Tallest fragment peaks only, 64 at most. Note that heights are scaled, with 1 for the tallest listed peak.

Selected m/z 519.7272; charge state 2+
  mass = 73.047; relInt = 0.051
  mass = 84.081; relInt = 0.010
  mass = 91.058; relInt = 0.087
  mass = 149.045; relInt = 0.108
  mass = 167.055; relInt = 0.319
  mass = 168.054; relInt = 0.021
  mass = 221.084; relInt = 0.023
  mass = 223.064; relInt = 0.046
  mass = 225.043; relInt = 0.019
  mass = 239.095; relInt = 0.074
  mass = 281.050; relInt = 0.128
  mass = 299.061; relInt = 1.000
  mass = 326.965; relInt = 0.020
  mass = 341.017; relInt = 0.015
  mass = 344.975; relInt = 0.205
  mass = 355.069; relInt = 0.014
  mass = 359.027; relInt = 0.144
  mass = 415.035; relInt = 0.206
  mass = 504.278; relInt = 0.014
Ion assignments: 504.278: y4
Match: DGGSW[Dioxidation]DTLR (35%) or another sequence or form (65%)

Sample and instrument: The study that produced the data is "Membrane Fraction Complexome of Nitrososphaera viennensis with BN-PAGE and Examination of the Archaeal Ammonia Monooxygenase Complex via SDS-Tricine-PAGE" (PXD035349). The sample material stems from Nitrososphaera viennensis EN76. Sample conditions: strain: EN76; material: membrane fraction; medium: freshwater medium with ammonium chloride and pyruvate; setting: continuous bioreactor culture; extract: n-dodecyl-beta-D-maltoside solubilised membrane proteins, gel bands. Enzyme used for proteolysis: trypsin. Note that the instrument was Q Exactive HF. Charge deconvolution was applied to those fragments whose charge was readable.